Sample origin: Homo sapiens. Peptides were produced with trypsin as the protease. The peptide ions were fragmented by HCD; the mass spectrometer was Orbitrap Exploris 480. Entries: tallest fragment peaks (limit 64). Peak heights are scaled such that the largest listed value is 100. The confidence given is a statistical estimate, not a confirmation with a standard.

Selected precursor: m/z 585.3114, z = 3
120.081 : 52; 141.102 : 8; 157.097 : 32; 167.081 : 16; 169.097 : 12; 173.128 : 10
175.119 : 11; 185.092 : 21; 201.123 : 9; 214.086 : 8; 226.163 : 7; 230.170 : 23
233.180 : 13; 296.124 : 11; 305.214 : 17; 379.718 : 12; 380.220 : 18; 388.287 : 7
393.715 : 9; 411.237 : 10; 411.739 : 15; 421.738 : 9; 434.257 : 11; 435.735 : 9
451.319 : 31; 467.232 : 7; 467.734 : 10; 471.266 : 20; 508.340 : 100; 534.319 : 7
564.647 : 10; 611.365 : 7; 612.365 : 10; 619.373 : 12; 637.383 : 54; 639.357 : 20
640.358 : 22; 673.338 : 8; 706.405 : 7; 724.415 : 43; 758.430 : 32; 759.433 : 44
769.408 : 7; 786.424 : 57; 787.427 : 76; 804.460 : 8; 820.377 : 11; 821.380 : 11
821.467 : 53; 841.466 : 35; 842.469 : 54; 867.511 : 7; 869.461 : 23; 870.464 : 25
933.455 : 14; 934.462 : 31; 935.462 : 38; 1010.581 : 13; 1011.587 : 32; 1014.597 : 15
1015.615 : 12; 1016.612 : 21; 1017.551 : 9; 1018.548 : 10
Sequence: LSNRPAFM[+15.9949]PSEGK[+304.2071]
Confidence in the match: leaning, 80%
Close rivals: ISNRPAFM[+15.9949]PSEGK[+304.2071] (doubtful, 20%)
Mass alone cannot separate the I and L versions.
Neutral mass: 1752.912 Da
Annotation for the first candidate: y1 +K[+304.2071] (451.32); y1(2+) (226.16); y2 +G (508.34); y3 +E (637.38); y4 +S (724.42); y5 +P (821.47); y5(2+) (411.24); b2 +LS (201.12); b4 +NR (471.27); b6 +PA (639.36); b7 +F (786.42); b7(2+) (393.72); b8 +M[+15.9949] (933.46); b8(2+) (467.23); y3-18 (619.37); y4-18 (706.41); b8-64 (869.46); a2 (173.13); a6 (611.37); a7 (758.43); immonium F (120.08); intact tag (305.21)